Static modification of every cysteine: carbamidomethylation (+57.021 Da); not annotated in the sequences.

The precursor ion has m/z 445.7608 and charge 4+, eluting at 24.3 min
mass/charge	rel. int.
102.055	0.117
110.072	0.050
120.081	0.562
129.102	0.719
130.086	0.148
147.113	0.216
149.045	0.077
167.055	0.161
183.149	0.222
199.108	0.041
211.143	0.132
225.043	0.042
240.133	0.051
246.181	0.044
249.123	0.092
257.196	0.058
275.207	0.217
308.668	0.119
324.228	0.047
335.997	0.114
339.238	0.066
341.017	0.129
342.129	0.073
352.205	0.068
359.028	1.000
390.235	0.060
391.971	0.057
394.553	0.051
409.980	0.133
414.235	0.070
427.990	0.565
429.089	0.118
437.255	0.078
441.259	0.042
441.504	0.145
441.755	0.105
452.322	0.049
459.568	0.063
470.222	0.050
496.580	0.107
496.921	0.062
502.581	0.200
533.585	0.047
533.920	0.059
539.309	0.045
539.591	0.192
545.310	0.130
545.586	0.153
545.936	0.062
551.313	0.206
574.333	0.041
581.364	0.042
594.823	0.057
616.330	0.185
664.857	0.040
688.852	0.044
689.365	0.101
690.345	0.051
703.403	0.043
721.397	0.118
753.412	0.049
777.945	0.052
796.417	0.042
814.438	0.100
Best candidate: KPLLEEKKPTPEDKK
Assignment confidence: 99%
Not ruled out: none in contention
PTMs: none
Theoretical neutral mass: 1779.0142 Da
Cleavages seen: 9 of 14
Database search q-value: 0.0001
Source protein: Protein piccolo (PCLO, Q9Y6V0)
Species: Homo sapiens
Precursor neutral mass: 1779.014 Da
Residues whose order the peaks leave open: E6-T10, P11-E12
Fragment assignments: imm E (102.055); y1-H2O (129.102); y1-NH3 (130.086); y1 (147.113); y2-H2O (257.196); y2 (275.207); y5^2+ (308.668); int(PLL) (324.228); b3 (339.238); int(PED) (342.129); y3 (390.235); prec-H2O^4+ (441.259); prec-NH3^4+ (441.504); prec-NH3^4+ isotope (441.755); b4 (452.322); int(PEDK) (470.222); b14^3+ (545.310); y14^3+ (551.313); b10-NH3^2+ (574.333); b5 (581.364); y5 (616.330); y11^2+ (664.857); y12^2+ (721.397); b13^2+ (753.412); y13^2+ (777.945); y7-H2O (796.417)

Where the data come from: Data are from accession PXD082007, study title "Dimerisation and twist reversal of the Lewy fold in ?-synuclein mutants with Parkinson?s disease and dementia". The sample was prepared from Homo sapiens. The sample: material: brain; extract: sarkosyl-insoluble fraction; method: label-free LC-MS/MS, Q Exactive Plus. The sample was digested using trypsin. These are HCD spectra.